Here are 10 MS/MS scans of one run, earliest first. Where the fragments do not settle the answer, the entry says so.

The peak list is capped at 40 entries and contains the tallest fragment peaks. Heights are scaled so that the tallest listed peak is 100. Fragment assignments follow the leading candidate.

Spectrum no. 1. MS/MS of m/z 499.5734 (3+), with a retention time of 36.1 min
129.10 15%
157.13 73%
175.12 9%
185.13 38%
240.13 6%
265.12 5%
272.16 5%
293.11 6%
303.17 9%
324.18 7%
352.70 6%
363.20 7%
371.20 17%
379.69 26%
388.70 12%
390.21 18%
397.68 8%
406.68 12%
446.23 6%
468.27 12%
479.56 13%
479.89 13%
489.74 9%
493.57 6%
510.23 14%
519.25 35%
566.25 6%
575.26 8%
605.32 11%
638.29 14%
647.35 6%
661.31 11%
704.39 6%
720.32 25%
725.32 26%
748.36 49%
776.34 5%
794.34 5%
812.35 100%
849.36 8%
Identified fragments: y1 +R (175.12); y4 +DTQ (519.25); b8 (748.36); parent-NH3+++ (493.57)
Candidates, best first:
* SLSTSSNATAGDTQR as its M+1 isotope [tentative, 50%]
* other [tentative, 50%]

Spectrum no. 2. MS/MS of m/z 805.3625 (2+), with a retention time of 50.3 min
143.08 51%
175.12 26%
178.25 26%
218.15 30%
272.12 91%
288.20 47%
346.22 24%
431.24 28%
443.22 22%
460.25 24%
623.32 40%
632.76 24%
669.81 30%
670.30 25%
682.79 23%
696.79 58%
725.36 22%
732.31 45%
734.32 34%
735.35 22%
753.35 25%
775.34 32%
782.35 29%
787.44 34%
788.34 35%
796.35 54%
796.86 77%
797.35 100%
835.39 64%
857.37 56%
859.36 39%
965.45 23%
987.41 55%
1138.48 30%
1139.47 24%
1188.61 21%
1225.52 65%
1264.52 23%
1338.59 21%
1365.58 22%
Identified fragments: y2 +AK (218.15); y3 +Q (346.22); y4 +N (460.25); y5 +Y (623.32); y7 +PD[Cation:Na] (857.37); y10 +GSH (1138.48); y11 +S (1225.52); y12 +L (1338.59); y12++ (669.81); y13++ +E (734.32); b2 +AA (143.08); b3 +E (272.12); b8 (753.35); b10 +PD[Cation:Na] (987.41); b12 +YN (1264.52); b12++ (632.76); b13++ +Q (696.79); b14++ +A (732.31); y4-NH3 (443.22); b8-H2O (735.35); a8 (725.36); parent-H2O++ (796.35); parent-NH3++ (796.86)
Candidates, best first:
* AAELSGSHPDYNQAK with a sodium ion in place of a proton (+21.982 Da) (unlocalised) [good, 90%]

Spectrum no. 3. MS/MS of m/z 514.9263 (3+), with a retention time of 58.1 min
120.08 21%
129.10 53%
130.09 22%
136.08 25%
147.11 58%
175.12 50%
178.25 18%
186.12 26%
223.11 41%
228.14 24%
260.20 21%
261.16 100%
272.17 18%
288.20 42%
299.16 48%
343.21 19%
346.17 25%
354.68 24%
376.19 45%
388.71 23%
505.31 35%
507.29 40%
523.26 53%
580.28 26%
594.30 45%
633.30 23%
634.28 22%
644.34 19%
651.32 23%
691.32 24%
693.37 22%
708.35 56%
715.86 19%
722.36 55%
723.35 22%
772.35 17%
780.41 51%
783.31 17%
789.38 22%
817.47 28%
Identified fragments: y1 +K (147.11); y2 +N (261.16); y3 +N[Deamidated] (376.19); y4 +F (523.26); y5 +Q (651.32); y6 +A (722.36); b5 (580.28); b6 +Q (708.35); b6++ (354.68); y1-H2O (129.10); y1-NH3 (130.09); y5-NH3 (634.28); b6-NH3 (691.32); b6-NH3++ (346.17); b11-NH3++ (633.30); F immonium (120.08)
Candidates, best first:
* LSHNQQLAQFN[Deamidated]NK [good, 90%]
* LSHNQQLAQFNN[Deamidated]K [speculative, 10%]
The peaks do not settle the modification site.
Modifications: deamidation on N11; Elemental formula: C66H103N21O22; Explained intensity: 48%; Backbone bonds with an ion: 8 of 12; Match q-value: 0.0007

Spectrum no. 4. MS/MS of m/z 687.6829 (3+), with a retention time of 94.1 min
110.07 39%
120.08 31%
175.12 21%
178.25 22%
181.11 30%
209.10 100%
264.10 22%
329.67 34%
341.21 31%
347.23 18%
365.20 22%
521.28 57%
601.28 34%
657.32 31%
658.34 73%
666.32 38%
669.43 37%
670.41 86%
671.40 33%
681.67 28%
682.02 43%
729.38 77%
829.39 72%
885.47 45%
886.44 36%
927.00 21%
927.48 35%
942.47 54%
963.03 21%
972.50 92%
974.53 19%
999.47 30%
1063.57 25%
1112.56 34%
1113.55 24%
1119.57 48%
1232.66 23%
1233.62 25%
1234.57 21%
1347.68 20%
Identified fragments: y1 +R (175.12); y5 (521.28); y6 +H (658.34); y6++ (329.67); y7 +A (729.38); y7++ (365.20); y9 +GV (885.47); y10 +S (972.50); y11 +F (1119.57); y12 +L (1232.66); y13 +D (1347.68); b2 +HA (209.10); b5 +TYQ (601.28); b7 +LD (829.39); b8 +L (942.47); a2 (181.11); parent-H2O+++ (681.67); parent-NH3+++ (682.02); H immonium (110.07); F immonium (120.08)
Candidates, best first:
* HATYQLDLFSGVAHGFAAR [firm, 99%]
Modifications: none; Elemental formula: C94H137N27O26; Explained intensity: 61%; Backbone bonds with an ion: 11 of 18; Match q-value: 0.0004; Specificity: one end was not made by the enzyme

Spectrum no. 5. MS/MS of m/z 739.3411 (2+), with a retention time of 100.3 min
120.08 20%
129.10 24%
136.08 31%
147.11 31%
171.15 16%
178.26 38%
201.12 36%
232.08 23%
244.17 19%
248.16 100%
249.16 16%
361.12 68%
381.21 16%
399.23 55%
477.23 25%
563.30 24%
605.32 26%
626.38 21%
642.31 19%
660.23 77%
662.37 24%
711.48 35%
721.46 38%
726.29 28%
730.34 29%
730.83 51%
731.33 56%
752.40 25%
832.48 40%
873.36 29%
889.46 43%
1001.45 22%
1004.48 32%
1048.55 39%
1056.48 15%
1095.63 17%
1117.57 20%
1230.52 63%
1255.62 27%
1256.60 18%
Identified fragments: y1 +K (147.11); y2 +T (248.16); y4 +ND (477.23); y5 +K (605.32); y6 +F (752.40); y7 +H (889.46); y8 +D (1004.48); y9 +I (1117.57); b2 +C[+71.0371]G (232.08); b3 +E (361.12); b6 +IDH (726.29); b7 +F (873.36); b8 +K (1001.45); b10 +ND (1230.52); y1-H2O (129.10); parent-H2O++ (730.34); parent-NH3++ (730.83); F immonium (120.08); parent-NH3++ isotope (731.33)
Candidates, best first:
* C[+71.0371]GEIDHFKNDTK [good, 90%]

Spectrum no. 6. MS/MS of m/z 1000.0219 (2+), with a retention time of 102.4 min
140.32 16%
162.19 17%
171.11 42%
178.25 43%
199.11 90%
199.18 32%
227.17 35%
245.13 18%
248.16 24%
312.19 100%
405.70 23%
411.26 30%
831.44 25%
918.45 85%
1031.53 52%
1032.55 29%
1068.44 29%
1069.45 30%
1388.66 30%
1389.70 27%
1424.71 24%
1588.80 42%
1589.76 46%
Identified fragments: y2 +TK (248.16); y7 (831.44); y8 +S (918.45); y9 +I (1031.53); y12 +NDQ (1388.66); y14 +SL (1588.80); b2 +[Acetyl]-GV (199.11); b3 +L (312.19); b4 +V (411.26); a2 (171.11)
Candidates, best first:
* [Acetyl]-GVLVSLNDQISSGYYITK [tentative, 40%]
* other [tentative, 60%]

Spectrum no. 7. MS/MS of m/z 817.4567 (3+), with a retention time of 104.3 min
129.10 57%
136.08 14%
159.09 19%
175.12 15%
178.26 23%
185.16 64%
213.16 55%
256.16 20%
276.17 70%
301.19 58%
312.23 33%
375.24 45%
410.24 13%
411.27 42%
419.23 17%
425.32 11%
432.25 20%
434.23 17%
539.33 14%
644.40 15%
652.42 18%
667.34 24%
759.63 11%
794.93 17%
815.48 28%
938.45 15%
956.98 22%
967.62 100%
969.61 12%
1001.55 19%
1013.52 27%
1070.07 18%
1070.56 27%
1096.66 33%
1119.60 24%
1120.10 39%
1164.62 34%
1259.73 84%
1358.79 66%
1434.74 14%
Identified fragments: y4 (434.23); y13 (1434.74); y17++ (956.98); y18++ +L (1013.52); y19++ +I (1070.07); y20++ +V (1119.60); b2 +VI (213.16); b3 +V (312.23); b4 +I (425.32); y1-H2O (129.10); a2 (185.16); Y immonium (136.08); y20++ isotope (1120.10)
Candidates, best first:
* VIVILTDVYGNKFNN[Deamidated]VLLTADK [speculative, 35%]
* VIVILTDVYGN[Deamidated]KFNNVLLTADK [speculative, 30%]
* VIVILTDVYGNKFN[Deamidated]NVLLTADK [speculative, 20%]
* other [speculative, 15%]
The peaks do not settle the modification site.

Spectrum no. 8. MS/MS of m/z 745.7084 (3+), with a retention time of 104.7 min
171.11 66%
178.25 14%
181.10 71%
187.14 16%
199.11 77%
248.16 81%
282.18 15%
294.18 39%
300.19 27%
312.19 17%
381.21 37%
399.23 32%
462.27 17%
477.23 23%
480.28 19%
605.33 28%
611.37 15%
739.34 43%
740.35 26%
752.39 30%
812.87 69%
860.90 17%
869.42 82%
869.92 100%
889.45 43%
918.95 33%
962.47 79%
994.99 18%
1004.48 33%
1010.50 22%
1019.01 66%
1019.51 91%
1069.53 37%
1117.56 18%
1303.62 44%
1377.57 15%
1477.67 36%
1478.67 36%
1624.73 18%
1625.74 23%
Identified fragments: y2 +TK (248.16); y4 +ND (477.23); y5 +K (605.33); y6 +F (752.39); y7 +H (889.45); y8 +D (1004.48); y9 +I (1117.56); y11 +GE (1303.62); y12 +C[+71.0371] (1477.67); y12++ (739.34); y13 +F (1624.73); y13++ (812.87); y14++ +L (869.42); y15++ +V (918.95); y16++ +S (962.47); y17++ +L (1019.01); y18++ +T (1069.53); b2 +PT (199.11); b3 +L (312.19); b4 +S (399.23); b6 +VL (611.37); y14-NH3++ (860.90); y17-NH3++ (1010.50); b2-H2O (181.10); b3-H2O (294.18); b4-H2O (381.21); b5-H2O (480.28); a2 (171.11); int(LSV-H2O) (282.18); int(LSV) (300.19); y14++ isotope (869.92); y17++ isotope (1019.51); y12 isotope (1478.67); y13 isotope (1625.74)
Candidates, best first:
* PTLSVLFC[+71.0371]GEIDHFKNDTK [good, 90%]

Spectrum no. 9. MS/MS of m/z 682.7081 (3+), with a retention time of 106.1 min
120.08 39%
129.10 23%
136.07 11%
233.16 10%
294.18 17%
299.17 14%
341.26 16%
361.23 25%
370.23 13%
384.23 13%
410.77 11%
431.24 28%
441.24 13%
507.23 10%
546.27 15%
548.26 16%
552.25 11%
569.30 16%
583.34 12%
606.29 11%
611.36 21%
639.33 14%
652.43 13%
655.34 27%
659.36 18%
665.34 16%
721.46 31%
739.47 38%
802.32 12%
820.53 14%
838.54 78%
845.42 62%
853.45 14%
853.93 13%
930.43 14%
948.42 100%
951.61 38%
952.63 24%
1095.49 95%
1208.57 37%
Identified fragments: y2 +FK (294.18); y3 +H (431.24); y4 +D (546.27); y5 +I (659.36); y7 +GE (845.42); y8 +C (948.42); y9 +F (1095.49); y9++ (548.26); y10 +L (1208.57); y15++ (853.45); b3 +KVL (341.26); b6 +PTL (652.43); b7 +S (739.47); b8 +V (838.54); b9 +L (951.61); y1-H2O (129.10); y8-H2O (930.43); b7-H2O (721.46); b7-H2O++ (361.23); b8-H2O (820.53); b8-H2O++ (410.77); F immonium (120.08)
Candidates, best first:
* KVLPTLSVLFCGEIDHFK [good, 90%]

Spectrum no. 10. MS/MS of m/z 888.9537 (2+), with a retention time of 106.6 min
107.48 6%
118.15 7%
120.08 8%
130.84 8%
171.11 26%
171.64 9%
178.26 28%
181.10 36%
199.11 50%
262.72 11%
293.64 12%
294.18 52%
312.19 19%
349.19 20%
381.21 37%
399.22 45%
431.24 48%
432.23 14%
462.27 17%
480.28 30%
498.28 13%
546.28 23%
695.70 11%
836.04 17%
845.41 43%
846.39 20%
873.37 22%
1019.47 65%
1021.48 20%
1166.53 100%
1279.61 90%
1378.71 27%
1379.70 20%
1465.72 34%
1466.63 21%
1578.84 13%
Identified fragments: y2 +FK (294.18); y3 +H (431.24); y4 +D (546.28); y7 +GEI (845.41); y8 +C[+71.0371] (1019.47); y9 +F (1166.53); y10 +L (1279.61); y12 +SV (1465.72); b2 +PT (199.11); b3 +L (312.19); b4 +S (399.22); b5 +V (498.28); b2-H2O (181.10); b4-H2O (381.21); b5-H2O (480.28); a2 (171.11); F immonium (120.08)
Candidates, best first:
* PTLSVLFC[+71.0371]GEIDHFK [good, 90%]

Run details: Sample details: organism: Saccharomyces cerevisiae. The peptides come from proteins digested with trypsin. Fragmentation used: HCD.